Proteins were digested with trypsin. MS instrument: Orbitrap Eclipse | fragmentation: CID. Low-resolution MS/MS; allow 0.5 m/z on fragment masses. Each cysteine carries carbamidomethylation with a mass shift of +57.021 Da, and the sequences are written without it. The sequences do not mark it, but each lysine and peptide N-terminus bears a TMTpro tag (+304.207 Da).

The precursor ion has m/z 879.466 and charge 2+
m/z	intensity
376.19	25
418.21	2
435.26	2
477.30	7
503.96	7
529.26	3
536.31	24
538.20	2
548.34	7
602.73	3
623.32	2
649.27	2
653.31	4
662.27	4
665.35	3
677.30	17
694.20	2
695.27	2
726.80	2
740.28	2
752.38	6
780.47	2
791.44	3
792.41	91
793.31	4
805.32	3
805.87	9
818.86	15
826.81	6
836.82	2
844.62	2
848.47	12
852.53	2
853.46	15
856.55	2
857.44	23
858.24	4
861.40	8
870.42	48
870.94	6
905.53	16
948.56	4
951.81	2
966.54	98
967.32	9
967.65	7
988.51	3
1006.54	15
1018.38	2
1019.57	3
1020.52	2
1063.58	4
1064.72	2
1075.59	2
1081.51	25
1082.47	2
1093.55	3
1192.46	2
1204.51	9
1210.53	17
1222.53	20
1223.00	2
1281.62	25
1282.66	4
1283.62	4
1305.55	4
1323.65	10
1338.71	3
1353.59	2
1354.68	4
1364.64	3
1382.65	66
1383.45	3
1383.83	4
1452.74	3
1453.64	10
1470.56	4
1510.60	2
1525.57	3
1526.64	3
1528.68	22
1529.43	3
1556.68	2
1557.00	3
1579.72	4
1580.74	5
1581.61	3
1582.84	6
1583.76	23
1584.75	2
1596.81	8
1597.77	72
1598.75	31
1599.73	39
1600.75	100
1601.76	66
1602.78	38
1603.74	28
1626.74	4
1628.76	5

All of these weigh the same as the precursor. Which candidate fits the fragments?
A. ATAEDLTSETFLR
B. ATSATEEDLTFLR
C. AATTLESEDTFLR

A - ATAEDLTSETFLR.

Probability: 0.99
Annotation: 376.19 [b1], 435.26 [y3], 477.30 [b2], 536.31 [y4], 548.34 [b3], 649.27 [a4], 665.35 [y5], 677.30 [b4], 752.38 [y6], 792.41 [b5], 793.31 [b5 isotope], 853.46 [y7], 870.42 [precursor-H2O++], 905.53 [b6], 948.56 [y8-H2O], 966.54 [y8], 988.51 [b7-H2O], 1006.54 [b7], 1063.58 [y9-H2O], 1064.72 [y9-H2O isotope], 1075.59 [b8-H2O], 1081.51 [y9], 1082.47 [y9 isotope], 1093.55 [b8], 1204.51 [b9-H2O], 1210.53 [y10], 1222.53 [b9], 1281.62 [y11], 1282.66 [y11 isotope], 1305.55 [b10-H2O], 1323.65 [b10], 1364.64 [y12-H2O], 1382.65 [y12], 1452.74 [b11-H2O], 1453.64 [b11-NH3], 1583.76 [b12], 1584.75 [b12 isotope]